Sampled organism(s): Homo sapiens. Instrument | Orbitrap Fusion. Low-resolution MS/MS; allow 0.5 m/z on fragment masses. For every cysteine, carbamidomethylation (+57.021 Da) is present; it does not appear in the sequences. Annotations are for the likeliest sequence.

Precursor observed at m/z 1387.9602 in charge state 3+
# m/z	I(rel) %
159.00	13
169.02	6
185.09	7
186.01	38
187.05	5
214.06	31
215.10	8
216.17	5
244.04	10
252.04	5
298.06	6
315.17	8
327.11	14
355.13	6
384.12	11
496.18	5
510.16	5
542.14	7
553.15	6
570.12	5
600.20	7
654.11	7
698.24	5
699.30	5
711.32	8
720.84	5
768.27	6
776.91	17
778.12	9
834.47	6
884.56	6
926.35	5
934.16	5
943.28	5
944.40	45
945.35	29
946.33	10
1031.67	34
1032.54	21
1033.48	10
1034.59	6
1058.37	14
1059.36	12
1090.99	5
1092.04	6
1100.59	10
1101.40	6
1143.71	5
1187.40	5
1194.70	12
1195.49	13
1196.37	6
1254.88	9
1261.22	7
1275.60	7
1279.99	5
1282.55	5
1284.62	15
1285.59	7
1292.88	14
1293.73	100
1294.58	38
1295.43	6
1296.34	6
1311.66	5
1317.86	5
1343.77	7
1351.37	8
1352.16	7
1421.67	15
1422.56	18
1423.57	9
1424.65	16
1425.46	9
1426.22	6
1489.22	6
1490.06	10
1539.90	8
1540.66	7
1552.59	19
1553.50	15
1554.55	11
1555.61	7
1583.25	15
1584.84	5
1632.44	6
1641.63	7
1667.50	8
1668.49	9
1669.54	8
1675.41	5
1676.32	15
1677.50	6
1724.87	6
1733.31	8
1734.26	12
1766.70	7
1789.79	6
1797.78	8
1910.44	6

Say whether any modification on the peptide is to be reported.
Yes (a heavy SILAC label on R38).

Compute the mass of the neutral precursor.
Neutral mass: 4160.859 Da; formula: (m/z − 1.00728) × 3.

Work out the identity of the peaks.
m/z 159.00: Imm-W
m/z 185.09: y1
m/z 186.01: a2
m/z 214.06: b2
m/z 298.06: y2-H2O
m/z 327.11: b3
m/z 384.12: b4
m/z 553.15: b5-NH3
m/z 570.12: b5
m/z 698.24: b6
m/z 711.32: y13²⁺
m/z 776.91: y14²⁺
m/z 834.47: y15²⁺
m/z 926.35: y9-H2O
m/z 944.40: y9
m/z 945.35: y9 isotope
m/z 1031.67: y19²⁺
m/z 1058.37: y10
m/z 1143.71: y21²⁺
m/z 1195.49: y11
m/z 1196.37: y11 isotope
m/z 1292.88: y24²⁺
m/z 1421.67: y13
m/z 1552.59: y14
m/z 1553.50: y14 isotope
m/z 1667.50: y15
m/z 1668.49: y15 isotope
m/z 1675.41: y31²⁺
m/z 1766.70: y16

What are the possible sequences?
NVLGWQDANSTEFDPTTSHPVVVDMPEHNPGQMGGTMR(+10.01)
Posterior probability: 99%

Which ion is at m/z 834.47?
The signal at m/z 834.47 is annotated y15²⁺: the last 15 residues (DMPEHNPGQMGGTMR), charge 2+.

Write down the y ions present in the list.
y1, y9, y10, y11, y13, y14, y15, y16, y19, y21, y24 and y31.

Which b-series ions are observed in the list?
b2, b3, b4, b5 and b6.